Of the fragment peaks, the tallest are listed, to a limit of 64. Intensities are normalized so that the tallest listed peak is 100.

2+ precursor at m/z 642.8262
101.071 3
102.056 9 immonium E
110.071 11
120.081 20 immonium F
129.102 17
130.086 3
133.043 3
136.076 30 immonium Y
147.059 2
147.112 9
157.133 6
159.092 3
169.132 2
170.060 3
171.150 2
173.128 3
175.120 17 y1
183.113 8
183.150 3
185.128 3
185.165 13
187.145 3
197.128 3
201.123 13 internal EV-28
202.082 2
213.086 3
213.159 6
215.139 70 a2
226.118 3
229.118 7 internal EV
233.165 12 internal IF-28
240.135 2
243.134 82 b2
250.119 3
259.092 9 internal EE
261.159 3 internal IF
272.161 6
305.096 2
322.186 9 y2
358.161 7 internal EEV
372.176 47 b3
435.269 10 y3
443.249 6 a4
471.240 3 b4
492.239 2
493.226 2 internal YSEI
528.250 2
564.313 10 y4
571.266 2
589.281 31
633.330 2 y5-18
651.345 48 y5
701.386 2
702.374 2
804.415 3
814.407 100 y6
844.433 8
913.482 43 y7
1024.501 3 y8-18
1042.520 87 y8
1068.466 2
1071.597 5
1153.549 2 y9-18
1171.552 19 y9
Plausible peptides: {"LEEVYSEIFR": "99%"}
Modified residues: none
Calculated monoisotopic mass: 1283.6398 Da
Error: -1.5 ppm
Protein: 24-methylenesterol C-methyltransferase 3 (SMT3, Q94JS4)

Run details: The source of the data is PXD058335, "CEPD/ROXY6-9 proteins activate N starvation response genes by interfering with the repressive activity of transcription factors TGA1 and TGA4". The biological material was derived from Arabidopsis thaliana. For digestion, trypsin was used. Measured on Q Exactive HF. The peak lists were processed by MaxQuant, which moves fragments of known charge to their 1+ m/z.